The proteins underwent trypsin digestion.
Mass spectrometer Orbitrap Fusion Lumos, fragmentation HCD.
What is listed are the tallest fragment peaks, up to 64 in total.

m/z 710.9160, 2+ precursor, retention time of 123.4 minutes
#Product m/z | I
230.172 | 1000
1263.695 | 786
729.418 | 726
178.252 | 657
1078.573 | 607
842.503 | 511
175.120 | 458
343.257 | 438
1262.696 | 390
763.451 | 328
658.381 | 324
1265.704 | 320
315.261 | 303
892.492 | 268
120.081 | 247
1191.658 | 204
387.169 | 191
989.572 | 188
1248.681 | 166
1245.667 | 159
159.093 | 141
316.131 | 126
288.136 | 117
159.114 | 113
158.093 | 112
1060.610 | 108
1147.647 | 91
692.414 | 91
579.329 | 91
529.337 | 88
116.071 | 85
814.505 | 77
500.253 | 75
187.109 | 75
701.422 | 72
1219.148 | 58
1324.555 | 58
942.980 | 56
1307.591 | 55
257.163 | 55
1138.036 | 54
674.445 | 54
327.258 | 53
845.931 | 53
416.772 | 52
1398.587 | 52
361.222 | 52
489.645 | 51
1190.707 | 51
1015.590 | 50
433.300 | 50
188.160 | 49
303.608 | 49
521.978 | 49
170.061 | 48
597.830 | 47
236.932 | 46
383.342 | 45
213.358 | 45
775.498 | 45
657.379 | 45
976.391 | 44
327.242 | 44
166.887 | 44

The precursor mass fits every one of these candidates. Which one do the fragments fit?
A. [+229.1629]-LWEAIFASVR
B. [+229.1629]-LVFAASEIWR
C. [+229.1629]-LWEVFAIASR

The answer is A, [+229.1629]-LWEAIFASVR. Per candidate, the matched b and y ions number 15 for A, 4 for B and 7 for C.

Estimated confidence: 99%
Marked peaks: y1 175.12; y3 361.22; y5 579.33; y6 692.41; y7 763.45; y8 892.49; y9 1078.57; b1 343.26; b2 529.34; b3 658.38; b4 729.42; b5 842.50; b6 989.57; b7 1060.61; b8 1147.65; y1-NH3 158.09; y2-NH3 257.16; a1 315.26; a4 701.42; a5 814.51; int. SV-CO 159.11; int. SV 187.11; int. WE-CO 288.14; int. WE 316.13; int. WEA 387.17; int. WEAI 500.25; F immonium 120.08; W immonium 159.09; cleaved tag 230.17